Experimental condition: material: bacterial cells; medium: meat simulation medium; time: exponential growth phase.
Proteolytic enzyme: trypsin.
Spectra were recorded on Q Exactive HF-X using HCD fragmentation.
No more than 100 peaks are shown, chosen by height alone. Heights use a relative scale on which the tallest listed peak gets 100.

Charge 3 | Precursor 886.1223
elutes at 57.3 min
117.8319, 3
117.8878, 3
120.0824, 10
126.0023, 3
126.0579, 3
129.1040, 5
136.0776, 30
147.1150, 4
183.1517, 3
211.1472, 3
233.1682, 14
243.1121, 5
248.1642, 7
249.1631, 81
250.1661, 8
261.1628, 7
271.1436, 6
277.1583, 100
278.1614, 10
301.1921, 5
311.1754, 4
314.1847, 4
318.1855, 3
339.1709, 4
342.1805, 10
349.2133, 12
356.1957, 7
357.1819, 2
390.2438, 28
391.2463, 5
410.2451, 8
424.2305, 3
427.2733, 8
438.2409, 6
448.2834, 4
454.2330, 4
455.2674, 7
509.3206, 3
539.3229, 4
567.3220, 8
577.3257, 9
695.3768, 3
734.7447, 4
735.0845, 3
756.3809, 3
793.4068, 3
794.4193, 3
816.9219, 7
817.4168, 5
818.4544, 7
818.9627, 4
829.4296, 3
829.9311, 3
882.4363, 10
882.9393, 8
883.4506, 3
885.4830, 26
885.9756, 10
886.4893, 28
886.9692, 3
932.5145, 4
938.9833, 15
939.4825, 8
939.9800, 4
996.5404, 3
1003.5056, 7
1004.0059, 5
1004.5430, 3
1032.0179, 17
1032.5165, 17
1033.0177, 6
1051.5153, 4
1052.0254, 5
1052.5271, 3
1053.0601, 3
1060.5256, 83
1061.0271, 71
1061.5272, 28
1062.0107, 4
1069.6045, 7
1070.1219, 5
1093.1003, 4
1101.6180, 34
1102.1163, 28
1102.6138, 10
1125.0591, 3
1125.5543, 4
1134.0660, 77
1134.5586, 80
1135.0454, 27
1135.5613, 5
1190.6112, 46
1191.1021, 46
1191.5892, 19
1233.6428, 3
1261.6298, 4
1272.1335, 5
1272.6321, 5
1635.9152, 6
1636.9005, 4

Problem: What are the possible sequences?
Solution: LYLFGGELMNERPETITDEVTTK [0.99]

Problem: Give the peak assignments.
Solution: 120.08 = imm F, 129.10 = y1-H2O, 136.08 = imm Y, 147.12 = y1, 233.17 = internal LF-CO, 248.16 = y2, 249.16 = a2, 250.17 = a2 M+1, 261.16 = internal LF, 277.16 = b2, 278.16 = b2 M+1, 318.19 = internal LFG, 349.21 = y3, 357.18 = internal GGEL, 390.24 = b3, 391.25 = b3 M+1, 424.23 = internal YLF, 448.28 = y4, 577.33 = y5, 695.38 = y12^2, 756.38 = y20^3, 793.41 = y7, 816.92 = y14^2, 817.42 = y14^2 M+1, 882.44 = y15^2, 882.94 = y15^2 M+1, 938.98 = y16^2, 939.48 = y16^2 M+1, 939.98 = y16^2 M+2, 1003.51 = y17^2, 1004.01 = y17^2 M+1, 1032.02 = y18^2, 1032.52 = y18^2 M+1, 1033.02 = y18^2 M+2, 1051.52 = y19-H2O^2, 1052.03 = y19-H2O^2 M+1, 1052.53 = y19-H2O^2 M+2, 1060.53 = y19^2, 1061.03 = y19^2 M+1, 1061.53 = y19^2 M+2, 1125.06 = y20-H2O^2, 1125.55 = y20-NH3^2, 1134.07 = y20^2, 1134.56 = y20^2 M+1, 1190.61 = y21^2, 1233.64 = y11, 1272.13 = y22^2, 1272.63 = y22^2 M+1
Probable co-eluting peptide: VGNALPLENIPVGTVIHNIEM[Oxidation]KPGK [z=3] - 271.14 = b3, 301.19 = y3, 342.18 = b4, 455.27 = b5, 818.45 = y7, 1635.92 = y15